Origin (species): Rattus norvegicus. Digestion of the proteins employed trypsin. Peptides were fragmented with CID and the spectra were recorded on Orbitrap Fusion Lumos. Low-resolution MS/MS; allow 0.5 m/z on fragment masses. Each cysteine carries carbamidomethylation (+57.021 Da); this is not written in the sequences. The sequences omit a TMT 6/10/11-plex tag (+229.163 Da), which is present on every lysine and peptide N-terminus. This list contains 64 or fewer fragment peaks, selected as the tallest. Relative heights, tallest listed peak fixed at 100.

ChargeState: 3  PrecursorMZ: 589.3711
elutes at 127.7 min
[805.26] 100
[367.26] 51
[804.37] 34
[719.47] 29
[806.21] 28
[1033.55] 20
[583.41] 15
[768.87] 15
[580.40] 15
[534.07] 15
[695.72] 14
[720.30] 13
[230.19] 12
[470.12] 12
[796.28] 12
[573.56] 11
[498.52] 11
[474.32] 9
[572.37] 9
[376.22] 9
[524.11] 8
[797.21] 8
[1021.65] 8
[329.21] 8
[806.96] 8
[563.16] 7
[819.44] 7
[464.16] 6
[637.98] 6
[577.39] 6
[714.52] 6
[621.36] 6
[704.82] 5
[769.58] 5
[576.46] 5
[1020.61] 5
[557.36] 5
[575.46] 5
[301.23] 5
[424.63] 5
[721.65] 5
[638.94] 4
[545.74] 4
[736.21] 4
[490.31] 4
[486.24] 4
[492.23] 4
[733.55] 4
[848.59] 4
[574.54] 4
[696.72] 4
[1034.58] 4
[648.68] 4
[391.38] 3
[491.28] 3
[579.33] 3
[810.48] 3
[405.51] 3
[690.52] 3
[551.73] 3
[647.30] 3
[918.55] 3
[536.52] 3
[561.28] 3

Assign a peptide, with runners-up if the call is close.
VYEVVVDKK [0.99]

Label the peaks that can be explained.
376.22  y1
733.55  y2
367.26  y2++
848.59  y3
524.11  y5++
573.56  y6++
637.98  y7++
719.47  y8++
329.21  b1
492.23  b2
621.36  b3
819.44  b5
918.55  b6
1033.55  b7
695.72  b8++
301.23  a1
474.32  y4++ or b2-H2O
583.41  prec-H2O+++
1034.58  b7 isotope

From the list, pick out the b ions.
b1, b2, b3, b5, b6, b7 and b8.

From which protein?
Bleomycin hydrolase (Blmh, P70645), residues 419 to 427.

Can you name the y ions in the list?
y1, y2, y3, y5, y6, y7 and y8.

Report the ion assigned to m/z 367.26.
Ion y2++ is the peak at m/z 367.26: the last 2 residues (KK), charge 2+.